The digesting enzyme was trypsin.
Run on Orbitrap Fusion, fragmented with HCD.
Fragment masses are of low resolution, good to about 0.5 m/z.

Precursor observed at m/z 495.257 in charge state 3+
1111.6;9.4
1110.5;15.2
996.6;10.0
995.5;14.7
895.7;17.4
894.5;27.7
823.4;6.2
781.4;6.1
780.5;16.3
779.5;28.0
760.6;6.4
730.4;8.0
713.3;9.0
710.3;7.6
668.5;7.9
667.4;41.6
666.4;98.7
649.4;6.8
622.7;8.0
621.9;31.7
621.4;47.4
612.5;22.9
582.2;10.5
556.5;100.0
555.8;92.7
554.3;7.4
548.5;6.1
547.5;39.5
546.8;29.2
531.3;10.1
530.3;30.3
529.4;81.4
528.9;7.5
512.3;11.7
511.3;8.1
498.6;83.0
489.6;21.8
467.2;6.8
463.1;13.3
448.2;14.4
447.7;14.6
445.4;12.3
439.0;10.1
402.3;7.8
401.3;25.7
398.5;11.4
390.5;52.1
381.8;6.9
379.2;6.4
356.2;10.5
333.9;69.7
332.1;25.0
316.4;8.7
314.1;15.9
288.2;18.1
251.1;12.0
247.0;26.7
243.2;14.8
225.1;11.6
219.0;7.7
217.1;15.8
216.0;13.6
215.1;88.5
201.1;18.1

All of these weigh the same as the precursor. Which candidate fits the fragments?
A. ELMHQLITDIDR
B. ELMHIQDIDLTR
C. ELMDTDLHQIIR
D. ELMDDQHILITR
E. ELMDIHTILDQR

C, ELMDTDLHQIIR.

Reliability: 0.99
Matched peaks: [(215.1, "a2"), (225.1, "b2-H2O"), (243.2, "b2"), (288.2, "y2"), (333.9, "y5(2+)"), (356.2, "b3-H2O"), (390.5, "y6(2+)"), (401.3, "y3"), (402.3, "y3 isotope"), (447.7, "y7(2+)"), (498.6, "y8(2+)"), (511.3, "y4-H2O"), (512.3, "y4-NH3"), (529.4, "y4"), (530.3, "y4 isotope"), (546.8, "y9-H2O(2+)"), (555.8, "y9(2+)"), (612.5, "y10-H2O(2+)"), (621.4, "y10(2+)"), (649.4, "y5-NH3"), (666.4, "y5"), (667.4, "y5 isotope"), (779.5, "y6"), (780.5, "y6 isotope"), (894.5, "y7"), (895.7, "y7 isotope"), (995.5, "y8"), (996.6, "y8 isotope"), (1110.5, "y9"), (1111.6, "y9 isotope")]